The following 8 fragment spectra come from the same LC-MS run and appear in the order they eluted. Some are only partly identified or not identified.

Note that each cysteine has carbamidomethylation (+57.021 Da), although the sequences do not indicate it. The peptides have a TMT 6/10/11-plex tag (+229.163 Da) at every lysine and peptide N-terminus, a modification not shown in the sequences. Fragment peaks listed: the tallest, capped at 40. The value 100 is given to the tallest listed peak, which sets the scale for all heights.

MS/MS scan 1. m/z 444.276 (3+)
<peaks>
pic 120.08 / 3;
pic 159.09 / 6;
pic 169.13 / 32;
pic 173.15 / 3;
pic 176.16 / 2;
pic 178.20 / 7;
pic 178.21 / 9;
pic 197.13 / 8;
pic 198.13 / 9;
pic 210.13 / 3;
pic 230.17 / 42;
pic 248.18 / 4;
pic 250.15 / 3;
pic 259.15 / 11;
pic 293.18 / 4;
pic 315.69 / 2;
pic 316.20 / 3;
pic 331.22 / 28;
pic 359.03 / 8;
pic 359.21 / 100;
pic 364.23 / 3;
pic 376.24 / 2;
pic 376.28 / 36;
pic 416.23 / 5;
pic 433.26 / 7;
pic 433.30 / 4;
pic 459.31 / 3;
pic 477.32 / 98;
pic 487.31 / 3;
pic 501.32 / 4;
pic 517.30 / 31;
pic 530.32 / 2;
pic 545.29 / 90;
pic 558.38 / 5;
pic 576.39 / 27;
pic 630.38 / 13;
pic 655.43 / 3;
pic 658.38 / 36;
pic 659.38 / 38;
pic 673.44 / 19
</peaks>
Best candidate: EWIPVTK
Assignment confidence: 0.99
Fragment matches: imm(W) = 159.09, int PV-CO = 169.13, int PV = 197.13, tag ion = 230.17, a1 = 331.22, b1 = 359.21, y1 = 376.28, y2-H2O = 459.31, y2 = 477.32, a2 = 517.30, b2 = 545.29, y3-H2O = 558.38, y3 = 576.39, a3 = 630.38, y4-H2O = 655.43, b3 = 658.38, y4 = 673.44

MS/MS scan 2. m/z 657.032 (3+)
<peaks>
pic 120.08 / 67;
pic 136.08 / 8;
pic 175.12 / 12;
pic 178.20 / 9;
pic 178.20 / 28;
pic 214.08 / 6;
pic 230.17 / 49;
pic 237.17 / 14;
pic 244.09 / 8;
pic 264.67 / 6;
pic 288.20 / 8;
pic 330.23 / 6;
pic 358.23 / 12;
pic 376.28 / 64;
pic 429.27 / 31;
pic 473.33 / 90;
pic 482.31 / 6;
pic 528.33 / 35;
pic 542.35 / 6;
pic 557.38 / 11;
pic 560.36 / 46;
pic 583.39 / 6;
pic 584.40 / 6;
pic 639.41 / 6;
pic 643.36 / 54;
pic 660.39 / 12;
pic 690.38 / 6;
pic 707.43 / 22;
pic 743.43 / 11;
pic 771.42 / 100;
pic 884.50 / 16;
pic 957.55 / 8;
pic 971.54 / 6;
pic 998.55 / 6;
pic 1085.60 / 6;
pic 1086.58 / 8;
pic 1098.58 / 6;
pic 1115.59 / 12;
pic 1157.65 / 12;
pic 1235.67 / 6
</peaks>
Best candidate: QAVDQISSGFFSPK
Assignment confidence: 0.99
Fragment matches: imm(F) = 120.08, tag ion = 230.17, y2++ = 237.17, int DQ = 244.09, a1 = 330.23, b1 = 358.23, y1 = 376.28, b2 = 429.27, y2 = 473.33, b3 = 528.33, y3-H2O = 542.35, y3 = 560.36, b4 = 643.36, y4 = 707.43, a5 = 743.43, b5 = 771.42, b6 = 884.50, b7 = 971.54, y7 = 998.55, b9 = 1115.59

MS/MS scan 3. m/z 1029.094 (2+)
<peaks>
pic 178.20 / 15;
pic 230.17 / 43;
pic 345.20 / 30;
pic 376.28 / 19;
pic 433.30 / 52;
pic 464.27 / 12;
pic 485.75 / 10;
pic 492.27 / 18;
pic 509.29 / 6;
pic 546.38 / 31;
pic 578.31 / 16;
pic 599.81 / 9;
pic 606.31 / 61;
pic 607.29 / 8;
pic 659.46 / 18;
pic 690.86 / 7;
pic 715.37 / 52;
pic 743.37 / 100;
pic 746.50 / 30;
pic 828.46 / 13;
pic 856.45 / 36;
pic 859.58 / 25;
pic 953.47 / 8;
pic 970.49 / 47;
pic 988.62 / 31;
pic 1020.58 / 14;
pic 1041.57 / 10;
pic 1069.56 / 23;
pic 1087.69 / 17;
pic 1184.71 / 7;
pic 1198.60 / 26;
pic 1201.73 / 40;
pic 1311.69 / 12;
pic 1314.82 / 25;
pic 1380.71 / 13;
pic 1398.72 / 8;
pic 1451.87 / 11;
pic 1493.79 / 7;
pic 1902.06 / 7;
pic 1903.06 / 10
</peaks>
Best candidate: DFNHINVELSLLGK
Assignment confidence: 0.99
Fragment matches: tag ion = 230.17, b1 = 345.20, y1 = 376.28, y2 = 433.30, a2 = 464.27, b2 = 492.27, y3 = 546.38, a3 = 578.31, b8++ = 599.81, b3 = 606.31, y4 = 659.46, b10-H2O++ = 690.86, a4 = 715.37, b4 = 743.37, y5 = 746.50, a5 = 828.46, b5 = 856.45, y6 = 859.58, b6-NH3 = 953.47, b6 = 970.49, y7 = 988.62, prec-NH3++ = 1020.58, a7 = 1041.57, b7 = 1069.56, y8 = 1087.69, y9-NH3 = 1184.71, b8 = 1198.60, y9 = 1201.73, b9 = 1311.69, y10 = 1314.82, b10-H2O = 1380.71, b10 = 1398.72, y11 = 1451.87, b11-H2O = 1493.79

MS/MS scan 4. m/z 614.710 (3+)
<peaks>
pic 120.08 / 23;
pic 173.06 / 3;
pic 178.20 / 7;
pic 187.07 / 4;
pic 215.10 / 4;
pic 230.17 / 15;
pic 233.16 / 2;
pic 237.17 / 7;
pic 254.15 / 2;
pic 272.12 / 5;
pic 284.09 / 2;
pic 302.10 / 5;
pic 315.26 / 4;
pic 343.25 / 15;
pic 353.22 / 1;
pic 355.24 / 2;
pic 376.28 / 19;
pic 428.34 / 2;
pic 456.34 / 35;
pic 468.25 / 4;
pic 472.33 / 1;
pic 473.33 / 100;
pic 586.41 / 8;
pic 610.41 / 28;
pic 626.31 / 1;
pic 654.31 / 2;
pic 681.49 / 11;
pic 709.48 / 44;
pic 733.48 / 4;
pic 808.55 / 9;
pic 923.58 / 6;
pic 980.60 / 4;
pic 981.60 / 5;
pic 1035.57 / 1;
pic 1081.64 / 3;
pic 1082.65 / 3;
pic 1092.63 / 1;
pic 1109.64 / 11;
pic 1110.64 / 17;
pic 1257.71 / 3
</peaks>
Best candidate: IIPGVVDGEFLPK
Assignment confidence: 0.99
Fragment matches: imm(F) = 120.08, int DG = 173.06, int GE = 187.07, int VD = 215.10, tag ion = 230.17, y2++ = 237.17, int PGV = 254.15, int VDG = 272.12, int DGE-H2O = 284.09, int DGE = 302.10, a1 = 315.26, b1 = 343.25, int PGVV = 353.22, y1 = 376.28, a2 = 428.34, b2 = 456.34, int PGVVD = 468.25, y2 = 473.33, y3 = 586.41, b4 = 610.41, a5 = 681.49, b5 = 709.48, y4 = 733.48, b6 = 808.55, b7 = 923.58, b8 = 980.60, a9 = 1081.64, a9 isotope = 1082.65, b9 = 1109.64

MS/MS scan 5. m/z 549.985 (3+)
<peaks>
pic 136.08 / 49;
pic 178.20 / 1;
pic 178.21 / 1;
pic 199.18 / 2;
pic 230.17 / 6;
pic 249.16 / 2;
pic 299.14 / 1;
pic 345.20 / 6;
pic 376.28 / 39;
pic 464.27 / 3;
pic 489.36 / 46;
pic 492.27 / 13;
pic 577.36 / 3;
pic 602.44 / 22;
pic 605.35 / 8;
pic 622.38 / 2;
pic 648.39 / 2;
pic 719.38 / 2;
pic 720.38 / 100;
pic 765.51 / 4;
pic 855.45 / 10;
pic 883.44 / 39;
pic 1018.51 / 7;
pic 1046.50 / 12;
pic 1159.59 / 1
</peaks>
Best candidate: DFIDYYLIK
Assignment confidence: 0.99
Fragment matches: imm(Y) = 136.08, tag ion = 230.17, b1 = 345.20, y1 = 376.28, a2 = 464.27, y2 = 489.36, b2 = 492.27, a3 = 577.36, y3 = 602.44, b3 = 605.35, b4 = 720.38, y4 = 765.51, a5 = 855.45, b5 = 883.44, a6 = 1018.51, b6 = 1046.50, b7 = 1159.59

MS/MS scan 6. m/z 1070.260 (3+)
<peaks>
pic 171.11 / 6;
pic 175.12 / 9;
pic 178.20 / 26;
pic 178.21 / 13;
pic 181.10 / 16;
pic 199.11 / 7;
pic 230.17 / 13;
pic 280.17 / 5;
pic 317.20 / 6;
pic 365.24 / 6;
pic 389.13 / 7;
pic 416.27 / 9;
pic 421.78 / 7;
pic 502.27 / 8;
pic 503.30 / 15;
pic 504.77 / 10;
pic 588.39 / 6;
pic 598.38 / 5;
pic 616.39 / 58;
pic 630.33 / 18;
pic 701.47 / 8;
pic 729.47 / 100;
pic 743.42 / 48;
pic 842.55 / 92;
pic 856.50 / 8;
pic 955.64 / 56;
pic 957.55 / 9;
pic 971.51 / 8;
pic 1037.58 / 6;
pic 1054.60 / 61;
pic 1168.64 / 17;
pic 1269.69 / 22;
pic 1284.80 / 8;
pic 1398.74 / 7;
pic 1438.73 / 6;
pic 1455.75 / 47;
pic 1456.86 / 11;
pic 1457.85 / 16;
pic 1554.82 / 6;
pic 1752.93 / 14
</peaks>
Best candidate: SVSLIILLTDGDPTVGETNPTIIQNNVR
Assignment confidence: 0.99
Fragment matches: int PT-CO = 171.11, y1 = 175.12, int PT-H2O = 181.10, int PT = 199.11, tag ion = 230.17, b1 = 317.20, int TDGD = 389.13, b2 = 416.27, y4 = 502.27, b3 = 503.30, a4 = 588.39, b4-H2O = 598.38, b4 = 616.39, y5 = 630.33, a5 = 701.47, b5 = 729.47, y6 = 743.42, b6 = 842.55, y7 = 856.50, b7 = 955.64, y8 = 957.55, y9-NH3 = 1037.58, y9 = 1054.60, y10 = 1168.64, y11 = 1269.69, b10 = 1284.80, y12 = 1398.74, y13-NH3 = 1438.73, y13 = 1455.75, b12 = 1456.86, b12 isotope = 1457.85, y14 = 1554.82, y16 = 1752.93

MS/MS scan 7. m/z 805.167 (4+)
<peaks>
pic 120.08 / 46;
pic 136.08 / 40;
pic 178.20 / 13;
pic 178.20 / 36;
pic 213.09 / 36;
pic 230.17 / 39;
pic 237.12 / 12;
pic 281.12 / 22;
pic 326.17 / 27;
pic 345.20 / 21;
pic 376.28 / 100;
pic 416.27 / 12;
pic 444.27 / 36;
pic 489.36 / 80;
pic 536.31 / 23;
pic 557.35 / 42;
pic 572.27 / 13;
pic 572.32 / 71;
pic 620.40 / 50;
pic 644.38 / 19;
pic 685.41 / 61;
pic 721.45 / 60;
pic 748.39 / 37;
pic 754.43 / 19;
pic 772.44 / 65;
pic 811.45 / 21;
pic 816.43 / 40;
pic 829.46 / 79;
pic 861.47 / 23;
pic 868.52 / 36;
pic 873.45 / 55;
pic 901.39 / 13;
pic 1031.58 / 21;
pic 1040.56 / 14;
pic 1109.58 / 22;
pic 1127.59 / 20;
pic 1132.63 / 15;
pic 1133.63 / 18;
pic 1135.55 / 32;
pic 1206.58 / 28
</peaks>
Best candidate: DVQLSGPGGSVQDGAPDLYTYFTMLK
Assignment confidence: 0.99
Fragment matches: imm(F) = 120.08, imm(Y) = 136.08, int PD = 213.09, tag ion = 230.17, int PDL = 326.17, b1 = 345.20, y1 = 376.28, a2 = 416.27, b2 = 444.27, y2 = 489.36, b3 = 572.32, y3 = 620.40, b4 = 685.41, y4 = 721.45, b5-H2O = 754.43, b5 = 772.44, b6-H2O = 811.45, b6 = 829.46, y5 = 868.52, y6 = 1031.58, b9 = 1040.56, b10-H2O = 1109.58, b10 = 1127.59, y7 = 1132.63, y7 isotope = 1133.63

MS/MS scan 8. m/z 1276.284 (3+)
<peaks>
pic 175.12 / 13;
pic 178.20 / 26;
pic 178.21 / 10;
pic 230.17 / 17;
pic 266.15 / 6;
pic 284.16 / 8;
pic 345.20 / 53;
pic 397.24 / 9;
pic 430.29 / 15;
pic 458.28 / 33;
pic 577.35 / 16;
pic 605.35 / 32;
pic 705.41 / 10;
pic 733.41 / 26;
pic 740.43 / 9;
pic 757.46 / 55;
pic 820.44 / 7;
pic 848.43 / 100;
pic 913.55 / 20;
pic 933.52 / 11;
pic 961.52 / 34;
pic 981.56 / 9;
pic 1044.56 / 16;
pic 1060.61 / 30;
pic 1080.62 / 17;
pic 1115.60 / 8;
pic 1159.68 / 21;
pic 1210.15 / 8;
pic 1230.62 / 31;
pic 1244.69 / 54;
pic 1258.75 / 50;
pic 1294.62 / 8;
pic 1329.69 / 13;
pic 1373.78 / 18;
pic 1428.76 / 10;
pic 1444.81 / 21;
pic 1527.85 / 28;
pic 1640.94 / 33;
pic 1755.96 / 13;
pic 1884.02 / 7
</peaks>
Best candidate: TPPLGSAQVPLADCVLTFLAM(ox)ECACPDIDTYR
Assignment confidence: 0.60
Fragment matches: y1 = 175.12, tag ion = 230.17, b8 = 981.56, b9 = 1080.62, b10-H2O = 1159.68

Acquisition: Species: Mus musculus. Sample conditions: run type: fraction series; material: liver; genotype: Hlcs floxed; time: 24 h fasted; tmt mix: eGFP-injected control and iCre-injected Hlcs liver knockout; fraction: 10. The proteins had been digested by trypsin. Mass spectrometer Orbitrap Fusion Lumos, fragmentation HCD.